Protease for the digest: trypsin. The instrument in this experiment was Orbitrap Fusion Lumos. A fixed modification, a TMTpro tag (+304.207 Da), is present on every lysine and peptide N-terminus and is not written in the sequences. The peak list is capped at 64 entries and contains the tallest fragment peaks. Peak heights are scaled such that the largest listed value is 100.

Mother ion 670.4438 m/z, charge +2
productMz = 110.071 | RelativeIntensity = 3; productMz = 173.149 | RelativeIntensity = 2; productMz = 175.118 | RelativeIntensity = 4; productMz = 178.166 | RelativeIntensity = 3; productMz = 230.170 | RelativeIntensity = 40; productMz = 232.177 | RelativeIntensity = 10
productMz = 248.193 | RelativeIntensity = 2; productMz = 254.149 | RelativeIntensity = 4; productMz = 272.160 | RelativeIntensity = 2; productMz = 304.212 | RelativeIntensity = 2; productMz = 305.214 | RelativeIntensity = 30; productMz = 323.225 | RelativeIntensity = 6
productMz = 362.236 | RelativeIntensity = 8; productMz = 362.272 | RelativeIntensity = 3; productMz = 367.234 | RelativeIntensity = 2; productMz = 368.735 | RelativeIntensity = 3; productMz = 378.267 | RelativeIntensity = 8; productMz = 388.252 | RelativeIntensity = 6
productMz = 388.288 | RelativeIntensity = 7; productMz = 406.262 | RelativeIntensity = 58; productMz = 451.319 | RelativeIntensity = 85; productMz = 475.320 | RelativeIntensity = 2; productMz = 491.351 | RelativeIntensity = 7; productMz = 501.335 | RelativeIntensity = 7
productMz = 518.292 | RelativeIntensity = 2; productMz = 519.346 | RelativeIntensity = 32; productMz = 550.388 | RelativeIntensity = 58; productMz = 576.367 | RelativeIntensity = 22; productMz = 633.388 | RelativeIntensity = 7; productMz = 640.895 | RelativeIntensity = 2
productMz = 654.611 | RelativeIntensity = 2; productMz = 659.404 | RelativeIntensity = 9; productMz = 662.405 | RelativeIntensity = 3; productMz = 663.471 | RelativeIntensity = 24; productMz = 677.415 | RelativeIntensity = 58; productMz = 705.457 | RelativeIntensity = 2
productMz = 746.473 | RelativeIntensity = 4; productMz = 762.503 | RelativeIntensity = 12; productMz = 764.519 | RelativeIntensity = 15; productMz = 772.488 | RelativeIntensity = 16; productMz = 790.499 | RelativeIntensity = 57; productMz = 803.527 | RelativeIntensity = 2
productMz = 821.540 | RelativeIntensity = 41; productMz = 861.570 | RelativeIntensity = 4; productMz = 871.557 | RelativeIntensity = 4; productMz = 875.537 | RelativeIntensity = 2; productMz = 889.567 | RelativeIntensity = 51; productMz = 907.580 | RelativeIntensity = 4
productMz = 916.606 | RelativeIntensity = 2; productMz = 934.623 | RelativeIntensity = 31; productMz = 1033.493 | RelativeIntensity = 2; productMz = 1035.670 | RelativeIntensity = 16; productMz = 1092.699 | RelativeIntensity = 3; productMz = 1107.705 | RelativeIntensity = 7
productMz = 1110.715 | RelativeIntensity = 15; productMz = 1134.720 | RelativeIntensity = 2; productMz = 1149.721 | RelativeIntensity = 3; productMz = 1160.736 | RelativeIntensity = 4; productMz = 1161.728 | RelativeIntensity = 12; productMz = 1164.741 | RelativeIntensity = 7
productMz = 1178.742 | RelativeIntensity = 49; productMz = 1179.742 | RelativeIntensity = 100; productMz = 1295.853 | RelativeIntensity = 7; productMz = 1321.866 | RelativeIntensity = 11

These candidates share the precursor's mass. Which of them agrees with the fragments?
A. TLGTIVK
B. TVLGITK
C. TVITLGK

Answer: A

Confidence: very strong
Annotation:
m/z 254.15: int(LGT-H2O)
m/z 272.16: int(LGT)
m/z 305.21: cleaved tag
m/z 378.27: a1
m/z 406.26: b1
m/z 451.32: y1
m/z 491.35: a2
m/z 501.34: b2-H2O
m/z 519.35: b2
m/z 550.39: y2
m/z 576.37: b3
m/z 659.40: b4-H2O
m/z 663.47: y3
m/z 677.42: b4
m/z 762.50: a5
m/z 764.52: y4
m/z 772.49: b5-H2O
m/z 790.50: b5
m/z 803.53: y5-H2O
m/z 821.54: y5
m/z 861.57: a6
m/z 871.56: b6-H2O
m/z 889.57: b6
m/z 916.61: y6-H2O
m/z 934.62: y6